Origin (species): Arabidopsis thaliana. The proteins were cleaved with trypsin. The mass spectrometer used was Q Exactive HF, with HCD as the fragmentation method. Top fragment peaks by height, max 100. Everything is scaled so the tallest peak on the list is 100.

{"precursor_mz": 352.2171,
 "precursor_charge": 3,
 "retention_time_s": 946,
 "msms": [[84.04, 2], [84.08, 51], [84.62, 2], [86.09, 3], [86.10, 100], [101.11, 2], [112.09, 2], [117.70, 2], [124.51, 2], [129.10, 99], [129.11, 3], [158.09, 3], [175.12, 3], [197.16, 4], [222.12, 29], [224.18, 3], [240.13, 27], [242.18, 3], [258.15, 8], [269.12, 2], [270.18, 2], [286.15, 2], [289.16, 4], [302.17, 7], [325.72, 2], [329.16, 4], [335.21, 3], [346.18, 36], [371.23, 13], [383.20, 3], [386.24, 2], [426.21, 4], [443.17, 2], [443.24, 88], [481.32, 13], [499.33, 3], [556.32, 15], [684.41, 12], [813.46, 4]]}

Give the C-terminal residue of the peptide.
R, arginine.

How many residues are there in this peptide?
The peptide has 10 residues.

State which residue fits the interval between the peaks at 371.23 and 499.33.
The interval measures 128.10 and matches lysine (K), residue mass 128.09.

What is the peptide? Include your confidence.
1. IKEKLPGGGR	0.98

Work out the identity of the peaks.
immonium E-H2O 84.04, immonium K-NH3 84.08, immonium L/I 86.10, immonium K 101.11, immonium R-NH3 112.09, immonium R 129.11, y1-NH3 158.09, y1 175.12, y5^2 222.12, b2-H2O 224.18, int KE-H2O 240.13, b2 242.18, int KE 258.15, int PGGG 269.12, y3 289.16, y4-NH3 329.16, y4 346.18, b3 371.23, int KEK 386.24, y5-NH3 426.21, y5 443.24, b4-H2O 481.32, b4 499.33, y6 556.32, y7 684.41, y8 813.46